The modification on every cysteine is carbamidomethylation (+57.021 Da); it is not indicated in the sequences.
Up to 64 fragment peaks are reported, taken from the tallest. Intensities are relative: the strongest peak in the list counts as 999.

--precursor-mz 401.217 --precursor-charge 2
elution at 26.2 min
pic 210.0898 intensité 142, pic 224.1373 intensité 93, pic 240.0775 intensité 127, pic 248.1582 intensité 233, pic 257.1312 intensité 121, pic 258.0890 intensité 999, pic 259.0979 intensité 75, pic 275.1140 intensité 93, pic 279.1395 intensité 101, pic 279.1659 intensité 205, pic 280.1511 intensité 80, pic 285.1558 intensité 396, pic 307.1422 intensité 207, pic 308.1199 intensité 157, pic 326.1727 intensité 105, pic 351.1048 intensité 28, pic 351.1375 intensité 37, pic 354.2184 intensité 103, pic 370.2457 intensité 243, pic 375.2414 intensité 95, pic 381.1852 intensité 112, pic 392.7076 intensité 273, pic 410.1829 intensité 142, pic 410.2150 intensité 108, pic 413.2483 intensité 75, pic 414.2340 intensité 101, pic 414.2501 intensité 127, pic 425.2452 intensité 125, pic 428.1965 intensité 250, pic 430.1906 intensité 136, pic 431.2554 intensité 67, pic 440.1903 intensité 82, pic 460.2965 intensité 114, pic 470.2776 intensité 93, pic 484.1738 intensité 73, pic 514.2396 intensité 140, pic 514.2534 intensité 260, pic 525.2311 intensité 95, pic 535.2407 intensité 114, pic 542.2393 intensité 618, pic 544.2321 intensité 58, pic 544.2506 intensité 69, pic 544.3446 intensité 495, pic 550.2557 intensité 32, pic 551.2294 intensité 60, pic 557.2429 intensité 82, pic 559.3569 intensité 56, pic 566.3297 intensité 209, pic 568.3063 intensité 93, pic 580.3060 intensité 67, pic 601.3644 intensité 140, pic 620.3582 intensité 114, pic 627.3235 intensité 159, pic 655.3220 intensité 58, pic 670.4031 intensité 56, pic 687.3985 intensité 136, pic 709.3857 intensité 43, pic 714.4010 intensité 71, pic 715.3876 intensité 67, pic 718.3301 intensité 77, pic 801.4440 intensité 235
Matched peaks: {"431.26": "y4", "544.34": "y5 +L", "601.36": "y6 +G", "258.09": "b3 +S[-18.0106]MG", "428.20": "b5 +LG", "542.24": "b6 +N", "655.32": "b7 +I", "413.25": "y4-H2O", "414.23": "y4-NH3", "715.39": "y7-NH3", "240.08": "b3-H2O", "410.18": "b5-H2O", "514.24": "a6", "627.32": "a7", "392.71": "prec-NH3²⁺", "285.16": "int(LGN)"}
Peptide call: S[-18.0106]MGLGNIK
How sure: probable
Other contenders: nothing close
Modifications: dehydration on S1; Calculated mass: 800.4215 Da; Taxon: Caulobacter vibrioides; Order not shown by the fragments: S1-M2

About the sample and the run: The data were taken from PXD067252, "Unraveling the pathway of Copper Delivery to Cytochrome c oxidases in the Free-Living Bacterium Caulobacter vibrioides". The specimen is from Caulobacter vibrioides NA1000. Recorded for this sample: strain: NA1000; material: whole cells. The digesting enzyme was trypsin. Spectra were acquired on timsTOF Pro.